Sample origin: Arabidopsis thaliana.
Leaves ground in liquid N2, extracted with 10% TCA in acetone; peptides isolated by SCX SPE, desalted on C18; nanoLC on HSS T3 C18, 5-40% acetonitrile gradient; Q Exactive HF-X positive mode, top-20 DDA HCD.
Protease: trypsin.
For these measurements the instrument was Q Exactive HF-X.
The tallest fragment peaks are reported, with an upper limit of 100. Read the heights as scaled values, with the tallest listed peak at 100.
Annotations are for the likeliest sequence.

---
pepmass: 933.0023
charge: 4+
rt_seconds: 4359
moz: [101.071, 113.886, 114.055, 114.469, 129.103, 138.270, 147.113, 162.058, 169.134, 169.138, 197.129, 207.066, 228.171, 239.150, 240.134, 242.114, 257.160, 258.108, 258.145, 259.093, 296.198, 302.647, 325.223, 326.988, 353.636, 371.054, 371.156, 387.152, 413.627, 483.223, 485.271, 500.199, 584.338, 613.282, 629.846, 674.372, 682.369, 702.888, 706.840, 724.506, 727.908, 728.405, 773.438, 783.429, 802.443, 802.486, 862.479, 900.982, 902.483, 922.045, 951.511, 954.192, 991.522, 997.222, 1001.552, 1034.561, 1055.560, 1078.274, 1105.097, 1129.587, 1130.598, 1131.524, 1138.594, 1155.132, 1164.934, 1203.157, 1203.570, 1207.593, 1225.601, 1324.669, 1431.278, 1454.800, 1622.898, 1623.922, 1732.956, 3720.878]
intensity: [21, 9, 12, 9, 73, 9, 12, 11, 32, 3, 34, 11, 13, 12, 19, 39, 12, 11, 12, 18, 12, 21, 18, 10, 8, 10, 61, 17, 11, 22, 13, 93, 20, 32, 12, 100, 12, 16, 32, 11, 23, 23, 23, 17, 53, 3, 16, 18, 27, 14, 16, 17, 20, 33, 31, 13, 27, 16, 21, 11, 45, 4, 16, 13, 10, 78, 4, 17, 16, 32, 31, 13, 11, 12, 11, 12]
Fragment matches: 147.11 (y1) | 674.37 (y6) | 773.44 (y7) | 902.48 (y8) | 1001.55 (y9) | 1130.60 (y10) | 629.85 (y11^2) | 1454.80 (y13) | 727.91 (y13^2) | 1622.90 (y15) | 862.48 (y16^2) | 991.52 (y18^2) | 1055.56 (y19^2) | 1105.10 (y20^2) | 1203.16 (y22^2) | 802.44 (y22^3) | 954.19 (y27^3) | 114.06 (b1) | 242.11 (b2) | 371.16 (b3) | 500.20 (b4) | 613.28 (b5) | 1225.60 (b11) | 1324.67 (b12) | 129.10 (y1-H2O) | 258.15 (y2-H2O) | 1207.59 (b11-H2O) | 1129.59 (b21-NH3^2) | 169.13 (internal VP-CO) | 197.13 (internal VP) | 228.17 (internal VK) | 257.16 (internal QK) | 258.11 (internal QE) | 259.09 (internal EE) | 296.20 (internal VPV) | 325.22 (internal PVK) | 387.15 (internal QEE) | 101.07 (immonium Q) | 728.41 (y13^2 isotope)
Proposed sequence: [Acetyl]-AQEEIQKPTASVPVVKEETPAPVKEVEVPVTTEK 0.99
Elemental formula: C165H274N40O57 | Monoisotopic mass: 3727.9772 Da | Error: +0.8 ppm | Explained intensity: 69% | Cleavages seen: 21 of 33 | Stretches of unproven order: Q6-K7, P8-S11, P13-V14, P20-A21, P22-V23, P29-E33